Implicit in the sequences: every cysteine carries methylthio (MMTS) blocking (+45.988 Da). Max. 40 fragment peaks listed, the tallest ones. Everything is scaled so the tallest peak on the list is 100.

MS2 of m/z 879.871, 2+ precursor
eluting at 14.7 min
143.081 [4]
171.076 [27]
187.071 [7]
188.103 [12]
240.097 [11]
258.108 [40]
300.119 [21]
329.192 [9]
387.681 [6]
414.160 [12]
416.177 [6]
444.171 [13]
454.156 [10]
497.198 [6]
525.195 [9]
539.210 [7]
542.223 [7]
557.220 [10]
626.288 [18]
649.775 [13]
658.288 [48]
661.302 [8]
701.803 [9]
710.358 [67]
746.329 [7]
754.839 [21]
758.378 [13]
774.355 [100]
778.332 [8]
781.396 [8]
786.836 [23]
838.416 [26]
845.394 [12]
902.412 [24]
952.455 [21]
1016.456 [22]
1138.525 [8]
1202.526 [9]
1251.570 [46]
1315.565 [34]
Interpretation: GEP(+15.99)GSP(+15.99)GENGAP(+15.99)GQM(+15.99)GPR
Probability correct: 0.90
Modifications: oxidation on P3, oxidation on P6, oxidation on P12 and oxidation on M15 | Backbone bonds with an ion: 11 of 17 | Measured neutral mass: 1757.727 Da | Residues the ladder does not order: G1-E2, G7-E8, G13-M15, G16-R18
Marked peaks: int. P(+15.99)G-CO = 143.081, int. P(+15.99)G = 171.076, b2 = 187.071, int. P(+15.99)GS-H2O = 240.097, int. P(+15.99)GS = 258.108, b3 = 300.119, y3 = 329.192, int. P(+15.99)GEN = 414.160, a5 = 416.177, b5 = 444.171, b6-H2O = 539.210, int. P(+15.99)GENGA = 542.223, b6 = 557.220, y13-CH4SO^2+ = 626.288, y13-NH3^2+ = 649.775, y13^2+ = 658.288, y6 = 661.302, y14^2+ = 701.803, y7-CH4SO = 710.358, y16-CH4SO^2+ = 754.839, y7 = 774.355, y16-NH3^2+ = 778.332, y8-CH4SO = 781.396, y16^2+ = 786.836, y9-CH4SO = 838.416, y8 = 845.394, y9 = 902.412, y10-CH4SO = 952.455, y10 = 1016.456, y12-CH4SO = 1138.525, y12 = 1202.526, y13-CH4SO = 1251.570, y13 = 1315.565

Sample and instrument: The sample comes from Homo sapiens. Recorded for this sample: material: nuclear extract of leukemia cells; treatment: IgG control pull-down; extract: BRD4 immunopurification, on-bead digest. The proteins had been digested by trypsin. The instrument was Q Exactive, and the fragmentation method was HCD.